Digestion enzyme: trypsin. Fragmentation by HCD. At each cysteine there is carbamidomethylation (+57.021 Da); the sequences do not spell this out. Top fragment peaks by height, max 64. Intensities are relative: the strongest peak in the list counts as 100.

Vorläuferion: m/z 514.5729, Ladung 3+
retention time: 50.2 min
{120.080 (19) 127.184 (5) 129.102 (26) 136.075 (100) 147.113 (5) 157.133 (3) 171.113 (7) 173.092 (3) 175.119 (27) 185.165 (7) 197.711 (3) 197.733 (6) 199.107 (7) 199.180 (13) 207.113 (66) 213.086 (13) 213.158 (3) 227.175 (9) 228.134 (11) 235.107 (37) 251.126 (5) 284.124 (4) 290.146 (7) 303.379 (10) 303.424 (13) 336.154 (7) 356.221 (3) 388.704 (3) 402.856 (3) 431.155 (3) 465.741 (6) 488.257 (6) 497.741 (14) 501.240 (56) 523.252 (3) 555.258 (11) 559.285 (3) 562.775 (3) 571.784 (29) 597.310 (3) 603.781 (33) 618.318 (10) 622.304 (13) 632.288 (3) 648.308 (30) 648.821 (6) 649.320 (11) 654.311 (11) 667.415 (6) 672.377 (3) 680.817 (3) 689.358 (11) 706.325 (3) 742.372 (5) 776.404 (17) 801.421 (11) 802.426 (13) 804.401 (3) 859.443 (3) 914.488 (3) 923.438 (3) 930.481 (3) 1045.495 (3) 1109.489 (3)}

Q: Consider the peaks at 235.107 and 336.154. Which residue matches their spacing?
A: The step is 101.047; threonine (T) has residue mass 101.048 and matches it.

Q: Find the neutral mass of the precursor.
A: 1540.697 Da [(m/z − 1.00728) × 3].

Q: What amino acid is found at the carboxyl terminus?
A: Arginine, R.

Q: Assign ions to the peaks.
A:
y1 +R: 175.119
y2 +D: 290.146
y4 +PN: 501.240
y4++: 251.126
y5 +F: 648.308
y6 +K: 776.404
y6++: 388.704
y7 +M(+15.99): 923.438
y8++ +A: 497.741
y9++ +D: 555.258
y10++ +P: 603.781
y10+++: 402.856
y11++ +T: 654.311
b2 +YA: 235.107
b3 +T: 336.154
y7-CH4SO: 859.443
y8-CH4SO: 930.481
y8-CH4SO++: 465.741
y9-CH4SO++: 523.252
y10-CH4SO++: 571.784
y11-CH4SO++: 622.304
y12-H2O++: 680.817
a2: 207.113
internal-TP-CO: 171.113
internal-AT: 173.092
internal-TP: 199.107
internal-PD: 213.086
internal-PDA: 284.124
internal-PDAM(+15.99)KF: 706.325
immonium F: 120.080
immonium Y: 136.075

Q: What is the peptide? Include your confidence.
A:
1. YATPDAM(+15.99)KFPNDR: 99%